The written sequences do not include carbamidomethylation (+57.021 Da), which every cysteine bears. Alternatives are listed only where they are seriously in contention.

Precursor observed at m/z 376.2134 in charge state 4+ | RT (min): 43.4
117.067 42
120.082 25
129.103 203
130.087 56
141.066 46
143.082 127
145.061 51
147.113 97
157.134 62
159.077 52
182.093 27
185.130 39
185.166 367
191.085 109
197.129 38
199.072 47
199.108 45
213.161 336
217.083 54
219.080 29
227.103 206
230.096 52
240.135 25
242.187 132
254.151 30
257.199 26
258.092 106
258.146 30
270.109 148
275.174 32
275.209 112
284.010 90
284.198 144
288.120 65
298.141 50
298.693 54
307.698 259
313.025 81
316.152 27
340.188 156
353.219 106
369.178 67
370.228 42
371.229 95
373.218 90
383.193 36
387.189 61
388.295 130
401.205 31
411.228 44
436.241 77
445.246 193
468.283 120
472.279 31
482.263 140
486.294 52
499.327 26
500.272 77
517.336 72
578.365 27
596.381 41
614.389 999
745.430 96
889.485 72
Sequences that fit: {"VIASELGSMPELKK": "firm"}
Modified residues: none; Monoisotopic mass: 1500.8222 Da; Intensity explained: 85%; Bond coverage: 11 of 13; From protein: Leucine--tRNA ligase, cytoplasmic (LARS1, Q9P2J5); Organism: Homo sapiens; Neutral mass: 1500.824 Da; Residues the ladder does not order: V1-I2, G7-S8
Marked peaks:
117.067 42 internal GS-CO
120.082 25 ?
129.103 203 y1-H2O
130.087 56 y1-NH3
141.066 46 internal AS-H2O
143.082 127 ?
145.061 51 internal GS
147.113 97 y1
157.134 62 internal IA-CO
159.077 52 internal AS
182.093 27 ?
185.130 39 internal IA
185.166 367 a2
191.085 109 internal SM-CO
197.129 38 ?
199.072 47 internal SE-H2O
199.108 45 internal PE-CO
213.161 336 b2
217.083 54 internal SE
219.080 29 internal SM
227.103 206 internal PE
230.096 52 ?
240.135 25 internal LGS-H2O
242.187 132 internal LK
254.151 30 ?
257.199 26 y2-H2O
258.092 106 ?
258.146 30 internal LGS
270.109 148 internal ASE-H2O
275.174 32 ?
275.209 112 y2
284.010 90 ?
284.198 144 b3
288.120 65 internal ASE
298.141 50 ?
298.693 54 y5-H2O(2+)
307.698 259 y5(2+)
313.025 81 ?
316.152 27 ?
340.188 156 internal PEL
353.219 106 b4-H2O
369.178 67 ?
370.228 42 ?
371.229 95 b4
373.218 90 y6(2+)
383.193 36 ?
387.189 61 internal SELG
388.295 130 y3
401.205 31 internal IASE
411.228 44 ?
436.241 77 y8-H2O(2+)
445.246 193 y8(2+)
468.283 120 internal PELK
472.279 31 a5
482.263 140 b5-H2O
486.294 52 ?
499.327 26 y4-H2O
500.272 77 b5
517.336 72 y4
578.365 27 ?
596.381 41 y5-H2O
614.389 999 y5
745.430 96 y6
889.485 72 y8

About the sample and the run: Derived from Homo sapiens. Digest: trypsin. How were the ions fragmented? By HCD.